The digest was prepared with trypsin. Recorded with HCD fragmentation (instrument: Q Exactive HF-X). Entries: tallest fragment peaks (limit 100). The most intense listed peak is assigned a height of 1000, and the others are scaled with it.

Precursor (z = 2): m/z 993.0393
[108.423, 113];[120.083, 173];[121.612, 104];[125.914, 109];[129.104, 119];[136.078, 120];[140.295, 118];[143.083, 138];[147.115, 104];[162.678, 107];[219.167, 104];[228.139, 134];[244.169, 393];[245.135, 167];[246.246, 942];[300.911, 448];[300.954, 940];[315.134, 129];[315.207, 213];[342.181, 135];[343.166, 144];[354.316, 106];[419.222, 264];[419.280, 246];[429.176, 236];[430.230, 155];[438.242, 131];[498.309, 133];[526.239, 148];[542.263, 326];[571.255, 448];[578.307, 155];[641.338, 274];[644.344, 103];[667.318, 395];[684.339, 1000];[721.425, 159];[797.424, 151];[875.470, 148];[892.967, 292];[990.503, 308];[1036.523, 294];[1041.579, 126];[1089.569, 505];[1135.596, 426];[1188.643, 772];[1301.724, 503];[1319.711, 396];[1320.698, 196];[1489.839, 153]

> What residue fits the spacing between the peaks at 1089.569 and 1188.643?
For a gap of 99.074, the match is valine (V), with residue mass 99.068.

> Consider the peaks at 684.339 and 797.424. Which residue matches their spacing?
The gap equals 113.085 and corresponds to leucine or isoleucine (L/I), which has a residue mass of 113.084.

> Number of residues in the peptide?
18 residues in total.

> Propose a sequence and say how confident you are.
* [Carbamyl]-VAENNLIVVDALNFDAPK (confidence 0.85)

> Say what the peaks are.
147.115: y1, 244.169: y2, 315.207: y3, 875.470: y8, 990.503: y9, 1089.569: y10, 1188.643: y11, 1301.724: y12, 143.083: b1, 343.166: b3, 571.255: b5, 684.339: b6, 797.424: b7, 129.104: y1-H2O, 667.318: b6-NH3, 228.139: int NL, 315.134: int AEN, 342.181: int NNL, 429.176: int AENN, 120.083: immonium F

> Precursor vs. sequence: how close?
Theory gives m/z 993.0206; the error is then +18.9 ppm.

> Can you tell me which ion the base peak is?
The annotation at m/z 684.339 is b6, which stands for the first 6 residues (VAENNL), charge 1+.